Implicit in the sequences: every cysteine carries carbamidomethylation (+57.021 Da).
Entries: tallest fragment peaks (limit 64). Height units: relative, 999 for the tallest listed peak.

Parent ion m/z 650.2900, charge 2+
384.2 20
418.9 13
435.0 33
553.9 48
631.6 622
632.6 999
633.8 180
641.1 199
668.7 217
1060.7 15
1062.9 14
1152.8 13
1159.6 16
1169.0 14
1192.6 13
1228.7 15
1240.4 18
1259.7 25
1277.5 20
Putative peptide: unidentified

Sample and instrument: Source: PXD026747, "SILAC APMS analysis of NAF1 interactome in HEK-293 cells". Material from Homo sapiens was analysed. Affinity purification of GFP-tagged H/ACA RNP proteins (NAF1, NHP2, GAR1) from inducible HEK293 cells with SILAC labelling against control cells without the tagged protein. The aim is to map the interactome and the assembly intermediates of box H/ACA RNPs. Conditions of this sample: strain: Flp-In T-REx 293; material: cells; time: 3 h induction. The digestion used trypsin. Analysis was carried out on LTQ Orbitrap Elite. Expect fragment mass errors of up to 0.5 m/z.